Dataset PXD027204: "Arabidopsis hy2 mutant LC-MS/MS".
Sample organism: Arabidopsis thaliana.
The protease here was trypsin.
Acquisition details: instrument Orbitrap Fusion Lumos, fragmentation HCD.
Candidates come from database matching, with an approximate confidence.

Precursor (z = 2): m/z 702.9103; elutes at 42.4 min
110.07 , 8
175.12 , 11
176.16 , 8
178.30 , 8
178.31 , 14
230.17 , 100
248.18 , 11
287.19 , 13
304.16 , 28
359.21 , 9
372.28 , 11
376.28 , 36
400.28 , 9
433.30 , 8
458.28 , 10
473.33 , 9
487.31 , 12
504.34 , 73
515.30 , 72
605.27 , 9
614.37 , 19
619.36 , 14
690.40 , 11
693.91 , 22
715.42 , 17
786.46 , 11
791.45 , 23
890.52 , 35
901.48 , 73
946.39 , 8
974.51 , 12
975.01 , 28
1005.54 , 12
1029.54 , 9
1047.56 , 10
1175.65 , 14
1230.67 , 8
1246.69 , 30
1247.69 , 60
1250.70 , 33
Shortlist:
1. [+229.1629]-GLDVTADQK[+229.1629], probability 99%
Elemental formula: C55[13C]8H107N13[15N]2O20; Mass error: +2.5 ppm; Share of listed intensity explained: 63%; Bond coverage: 8 of 8; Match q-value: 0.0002
Fragment ions:
- 376.28: y1
- 504.34: y2
- 619.36: y3
- 690.40: y4
- 791.45: y5
- 890.52: y6
- 1005.54: y7
- 287.19: b1
- 400.28: b2
- 515.30: b3
- 614.37: b4
- 715.42: b5
- 786.46: b6
- 901.48: b7
- 1029.54: b8
- 372.28: a2
- 487.31: a3
- 693.91: precursor-H2O 2+
- 230.17: tag ion